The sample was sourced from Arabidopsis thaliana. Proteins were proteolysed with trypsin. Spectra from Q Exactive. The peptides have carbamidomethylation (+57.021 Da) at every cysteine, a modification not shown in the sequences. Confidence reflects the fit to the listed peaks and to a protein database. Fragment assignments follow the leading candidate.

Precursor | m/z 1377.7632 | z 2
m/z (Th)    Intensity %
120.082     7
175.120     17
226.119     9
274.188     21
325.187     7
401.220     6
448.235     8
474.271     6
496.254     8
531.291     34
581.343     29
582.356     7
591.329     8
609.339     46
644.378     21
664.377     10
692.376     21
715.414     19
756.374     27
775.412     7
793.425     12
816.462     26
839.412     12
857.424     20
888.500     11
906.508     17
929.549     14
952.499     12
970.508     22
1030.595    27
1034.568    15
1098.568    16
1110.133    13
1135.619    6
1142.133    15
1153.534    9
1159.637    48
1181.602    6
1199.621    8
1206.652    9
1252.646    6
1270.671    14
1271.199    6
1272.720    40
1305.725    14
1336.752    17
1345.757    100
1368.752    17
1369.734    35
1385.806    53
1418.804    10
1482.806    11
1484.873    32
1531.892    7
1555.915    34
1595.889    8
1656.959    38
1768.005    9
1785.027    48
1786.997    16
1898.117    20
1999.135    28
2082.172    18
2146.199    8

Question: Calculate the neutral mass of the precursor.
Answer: 2753.512 Da, found by subtracting 1.00728 from the m/z and multiplying the difference by 2.

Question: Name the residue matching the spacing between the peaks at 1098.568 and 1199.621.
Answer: Subtraction gives 101.053, which matches the residue mass of threonine (T) (101.048).

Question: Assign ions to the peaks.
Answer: y1 = 175.120, y2 = 274.188, y4 = 474.271, y5 = 531.291, y6 = 644.378, y7 = 715.414, y8 = 816.462, y9 = 929.549, y10 = 1030.595, y11 = 1159.637, y12 = 1272.720, y13 = 1385.806, y14 = 1484.873, y15 = 1555.915, y16 = 1656.959, y17 = 1785.027, y18 = 1898.117, y19 = 1999.135, y20 = 2146.199, y21^2 = 1142.133, b6 = 609.339, b7 = 756.374, b8 = 857.424, b9 = 970.508, b10 = 1098.568, b11 = 1199.621, b13 = 1369.734, b14 = 1482.806, b15 = 1595.889, y17-17 = 1768.005, y21-64^2 = 1110.133, b6-18 = 591.329, b7-64 = 692.376, b8-64 = 793.425, b8-18 = 839.412, b9-64 = 906.508, b9-18 = 952.499, b10-64 = 1034.568, b11-64 = 1135.619, b11-18 = 1181.602, b12-64 = 1206.652, b12-18 = 1252.646, b13-64 = 1305.725, b14-64 = 1418.804, b15-64 = 1531.892, a6 = 581.343, prec-64^2 = 1345.757, prec-18^2 = 1368.752

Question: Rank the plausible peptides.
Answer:
1. ITGSLHM[+15.9949]TIQTAVLIETLTALGAEVR (0.99)